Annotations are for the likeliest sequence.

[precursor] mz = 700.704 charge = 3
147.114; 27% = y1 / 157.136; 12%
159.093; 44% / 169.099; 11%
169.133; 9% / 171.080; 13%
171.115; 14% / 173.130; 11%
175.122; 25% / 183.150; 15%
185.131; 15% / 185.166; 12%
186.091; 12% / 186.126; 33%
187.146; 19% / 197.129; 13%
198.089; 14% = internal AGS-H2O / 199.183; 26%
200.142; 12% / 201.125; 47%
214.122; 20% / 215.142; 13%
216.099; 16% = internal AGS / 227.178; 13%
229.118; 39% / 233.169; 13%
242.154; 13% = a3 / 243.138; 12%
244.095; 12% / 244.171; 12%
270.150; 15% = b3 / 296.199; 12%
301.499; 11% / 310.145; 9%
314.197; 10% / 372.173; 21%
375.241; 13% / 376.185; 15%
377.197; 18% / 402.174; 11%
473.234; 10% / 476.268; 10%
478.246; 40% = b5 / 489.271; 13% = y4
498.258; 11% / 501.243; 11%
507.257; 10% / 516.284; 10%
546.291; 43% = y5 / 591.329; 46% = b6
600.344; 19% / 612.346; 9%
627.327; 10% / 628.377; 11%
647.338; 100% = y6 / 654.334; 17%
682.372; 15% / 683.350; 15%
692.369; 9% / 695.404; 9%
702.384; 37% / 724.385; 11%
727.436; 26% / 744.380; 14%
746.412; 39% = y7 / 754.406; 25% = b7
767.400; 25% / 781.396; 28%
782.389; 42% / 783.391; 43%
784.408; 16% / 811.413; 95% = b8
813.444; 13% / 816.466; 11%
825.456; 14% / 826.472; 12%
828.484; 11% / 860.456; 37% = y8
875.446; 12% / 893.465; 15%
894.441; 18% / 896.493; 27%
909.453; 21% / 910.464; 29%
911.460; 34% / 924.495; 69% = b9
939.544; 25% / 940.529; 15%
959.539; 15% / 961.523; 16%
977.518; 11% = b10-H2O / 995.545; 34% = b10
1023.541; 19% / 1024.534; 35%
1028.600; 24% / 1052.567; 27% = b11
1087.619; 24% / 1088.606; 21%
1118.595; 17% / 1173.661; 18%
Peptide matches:
1) [+27.9949]-AGIAHLYGIAGSTNVTGDQVK, tentative, 60%
Neutral mass: 2099.090 Da

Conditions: The biological source of the sample is Homo sapiens. The sample: material: kidney biopsy, formalin-fixed paraffin-embedded; clinical group: focal segmental glomerulosclerosis (children). Protease for the digest: trypsin. How were the spectra acquired? On Q Exactive HF, using HCD.